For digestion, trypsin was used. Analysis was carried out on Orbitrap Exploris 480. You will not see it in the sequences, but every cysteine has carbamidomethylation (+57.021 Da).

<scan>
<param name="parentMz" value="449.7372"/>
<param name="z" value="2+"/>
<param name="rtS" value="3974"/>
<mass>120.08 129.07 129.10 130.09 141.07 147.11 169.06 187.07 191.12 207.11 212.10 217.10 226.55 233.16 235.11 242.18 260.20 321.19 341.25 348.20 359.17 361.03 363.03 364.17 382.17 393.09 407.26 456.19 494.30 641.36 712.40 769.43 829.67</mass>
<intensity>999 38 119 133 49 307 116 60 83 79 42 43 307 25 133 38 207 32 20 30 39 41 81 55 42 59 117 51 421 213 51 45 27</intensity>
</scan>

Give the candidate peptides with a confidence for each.
1) EGAFSFLK | 0.99

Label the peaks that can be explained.
m/z 120.08: immonium F
m/z 129.07: internal-GA
m/z 129.10: y1-H2O
m/z 130.09: y1-NH3
m/z 147.11: y1
m/z 169.06: b2-H2O
m/z 187.07: b2
m/z 207.11: internal-FS-CO
m/z 217.10: internal-FS-H2O
m/z 235.11: internal-FS
m/z 242.18: y2-H2O
m/z 260.20: y2
m/z 321.19: y5++
m/z 348.20: y6-NH3++
m/z 364.17: internal-FSF-H2O
m/z 382.17: internal-FSF
m/z 407.26: y3
m/z 494.30: y4
m/z 641.36: y5
m/z 712.40: y6
m/z 769.43: y7

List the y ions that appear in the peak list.
y1, y2, y3, y4, y5, y6 and y7.

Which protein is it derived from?
Nitroreductase (JM64_03440, A0A172T2D6, Fervidobacterium pennivorans), residues 64 to 71; it is shared, with other genes numbering 3.

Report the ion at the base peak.
It is immonium F at m/z 120.08: the immonium ion of phenylalanine.

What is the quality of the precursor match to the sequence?
The computed m/z is 449.7371; the error is therefore +0.3 ppm.